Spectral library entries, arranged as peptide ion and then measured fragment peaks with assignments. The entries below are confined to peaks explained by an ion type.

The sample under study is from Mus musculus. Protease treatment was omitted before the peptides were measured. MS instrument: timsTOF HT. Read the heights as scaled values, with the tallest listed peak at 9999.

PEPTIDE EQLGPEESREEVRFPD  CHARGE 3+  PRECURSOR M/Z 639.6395
pk 240.097 689 [b2-H2O]
pk 258.107 1450 [b2]
pk 353.185 2140 [b3-H2O]
pk 356.145 180 [int PEE]
pk 371.189 296 [b3]
pk 410.206 1498 [b4-H2O]
pk 516.241 639 [y13^3+]
pk 516.256 341 [y4-H2O]
pk 534.269 163 [y4]
pk 553.937 1966 [y14^3+]
pk 567.782 1837 [y9^2+]
pk 569.262 168 [b10-H2O^2+]
pk 596.622 599 [y15^3+]
pk 632.307 541 [y10^2+]
pk 633.335 258 [y5]
pk 633.639 879 [precursor-H2O^3+]
pk 636.301 193 [b6-H2O]
pk 687.819 185 [y11-H2O^2+]
pk 696.821 316 [y11^2+]
pk 697.325 446 [y11^2+ iso1]
pk 745.350 2700 [y12^2+]
pk 762.376 190 [y6]
pk 765.351 418 [b7-H2O]
pk 773.863 9999 [y13^2+]
pk 821.403 496 [y14-H2O^2+]
pk 830.403 7651 [y14^2+]
pk 885.923 263 [y15-NH3^2+]
pk 886.426 363 [y15-NH3^2+ iso1]
Assignment confidence: high